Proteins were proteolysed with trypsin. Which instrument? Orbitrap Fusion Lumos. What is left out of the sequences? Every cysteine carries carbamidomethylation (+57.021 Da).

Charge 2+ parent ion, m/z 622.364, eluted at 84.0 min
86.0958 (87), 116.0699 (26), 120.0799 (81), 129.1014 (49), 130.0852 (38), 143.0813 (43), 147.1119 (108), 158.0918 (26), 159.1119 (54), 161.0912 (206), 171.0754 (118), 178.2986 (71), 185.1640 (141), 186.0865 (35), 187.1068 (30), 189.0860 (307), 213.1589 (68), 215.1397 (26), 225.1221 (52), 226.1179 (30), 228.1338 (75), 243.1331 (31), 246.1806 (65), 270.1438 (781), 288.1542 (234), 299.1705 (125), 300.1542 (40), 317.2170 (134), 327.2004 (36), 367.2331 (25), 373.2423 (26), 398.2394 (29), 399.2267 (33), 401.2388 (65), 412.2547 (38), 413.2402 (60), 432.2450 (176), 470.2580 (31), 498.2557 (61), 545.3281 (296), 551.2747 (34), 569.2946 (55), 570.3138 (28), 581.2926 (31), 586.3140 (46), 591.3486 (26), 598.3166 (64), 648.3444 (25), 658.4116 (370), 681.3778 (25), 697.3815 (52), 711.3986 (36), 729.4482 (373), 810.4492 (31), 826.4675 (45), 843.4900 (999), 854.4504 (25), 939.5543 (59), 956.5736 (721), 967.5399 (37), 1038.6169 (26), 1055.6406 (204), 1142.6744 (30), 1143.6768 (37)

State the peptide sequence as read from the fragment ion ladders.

Precursor m/z 622.364 at 2+ works out to 1242.713 Da neutral mass.

y series, C-terminal residue first, counted from water plus a proton (19.018):
y1 147.1119: +128.0941 = K
y2 246.1806: +99.0687 = V
y3 317.2170: +71.0364 = A
y4 432.2450: +115.0280 = D
y5 545.3281: +113.0831 = L/I
y6 658.4116: +113.0835 = L/I
y7 729.4482: +71.0366 = A
y8 843.4900: +114.0418 = N
y9 956.5736: +113.0836 = L/I
y10 1055.6406: +99.0670 = V
y11 1142.6744: +87.0338 = S
Remaining mass between the last y ion and MH+: 101.05 = T

b series | from N-terminus | start H+ (1.007):
b2 189.0860: +188.0787 = a gap (could be G + M, or S + T, in either order)
b3 288.1542: +99.0682 = V
b4 401.2388: +113.0846 = L/I
b6 586.3140: +185.0752 = a gap (could be A + N, or G + Q, in either order)

Peptide: TSVLNAILDAVK | calculated mass: 1242.718 Da. Caveat: nothing in these steps tells L from I.

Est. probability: 0.99
Assignments: 147.1119 y1+ | 246.1806 y2+ | 317.2170 y3+ | 432.2450 y4+ | 545.3281 y5+ | 658.4116 y6+ | 729.4482 y7+ | 843.4900 y8+ | 956.5736 y9+ | 1055.6406 y10+ | 1142.6744 y11+ | 189.0860 b2+ | 288.1542 b3+ | 401.2388 b4+ | 586.3140 b6+ | 129.1014 y1-H2O+ | 130.0852 y1-NH3+ | 826.4675 y8-NH3+ | 413.2402 y8-H2O++ | 939.5543 y9-NH3+ | 1038.6169 y10-NH3+ | 171.0754 b2-H2O+ | 270.1438 b3-H2O+ | 498.2557 b5-NH3+ | 569.2946 b6-NH3+ | 161.0912 a2+ | 373.2423 a4+ | 158.0918 int(NA-CO) | 159.1119 int(SV-CO) | 185.1640 int(VL-CO) | 186.0865 int(NA) | 187.1068 int(SV) | 213.1589 int(VL) | 228.1338 int(LN) | 299.1705 int(LNA) | 300.1542 int(LDA) | 327.2004 int(VLN) | 398.2394 int(VLNA) | 412.2547 int(LNAI) | 86.0958 immonium L/I | 1143.6768 y11+ 13C